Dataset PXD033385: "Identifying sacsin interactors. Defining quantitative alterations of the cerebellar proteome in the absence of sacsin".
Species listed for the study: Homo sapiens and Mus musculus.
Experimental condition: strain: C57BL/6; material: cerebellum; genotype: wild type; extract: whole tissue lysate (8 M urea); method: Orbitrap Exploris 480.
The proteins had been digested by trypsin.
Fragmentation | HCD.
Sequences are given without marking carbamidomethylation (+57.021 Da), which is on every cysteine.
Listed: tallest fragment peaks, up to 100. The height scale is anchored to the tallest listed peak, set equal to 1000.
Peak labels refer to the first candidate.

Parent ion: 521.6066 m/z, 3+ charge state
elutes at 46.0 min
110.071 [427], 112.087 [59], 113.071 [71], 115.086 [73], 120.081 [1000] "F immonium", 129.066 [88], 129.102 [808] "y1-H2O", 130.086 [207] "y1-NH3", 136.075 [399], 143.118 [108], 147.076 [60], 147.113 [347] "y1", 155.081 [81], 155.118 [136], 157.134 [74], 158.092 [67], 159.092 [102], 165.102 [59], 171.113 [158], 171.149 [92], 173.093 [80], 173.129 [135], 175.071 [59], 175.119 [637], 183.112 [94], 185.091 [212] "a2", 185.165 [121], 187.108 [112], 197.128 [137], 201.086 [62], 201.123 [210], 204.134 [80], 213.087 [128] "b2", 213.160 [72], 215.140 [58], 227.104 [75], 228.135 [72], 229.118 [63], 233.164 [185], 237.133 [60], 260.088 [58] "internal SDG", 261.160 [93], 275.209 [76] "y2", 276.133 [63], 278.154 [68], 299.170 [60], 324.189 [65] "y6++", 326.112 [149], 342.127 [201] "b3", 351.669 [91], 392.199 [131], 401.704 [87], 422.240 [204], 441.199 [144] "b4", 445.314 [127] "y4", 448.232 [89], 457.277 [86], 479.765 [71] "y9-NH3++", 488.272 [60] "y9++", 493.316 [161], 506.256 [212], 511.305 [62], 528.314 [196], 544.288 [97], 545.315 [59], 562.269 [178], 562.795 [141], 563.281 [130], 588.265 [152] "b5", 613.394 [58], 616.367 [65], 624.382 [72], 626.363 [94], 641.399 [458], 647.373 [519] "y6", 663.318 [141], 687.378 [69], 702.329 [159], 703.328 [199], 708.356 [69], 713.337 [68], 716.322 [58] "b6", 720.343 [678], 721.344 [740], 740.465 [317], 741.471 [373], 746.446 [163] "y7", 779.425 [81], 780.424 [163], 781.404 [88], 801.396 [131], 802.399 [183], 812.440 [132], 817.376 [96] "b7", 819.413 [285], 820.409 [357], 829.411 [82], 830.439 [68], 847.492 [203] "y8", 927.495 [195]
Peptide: DPEVFQTVSDGLKK (secure, 99%)
PTMs: none
Error: -0.5 ppm
Share of listed intensity explained: 28%
Backbone bonds with an ion: 10 of 13
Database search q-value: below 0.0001
Protein match: EH domain-containing protein 3 (Ehd3, Q9QXY6)
Residues: 14-27
Observed mass: 1561.798 Da
Order not shown by the fragments: D1-P2, S9-D10, G11-L12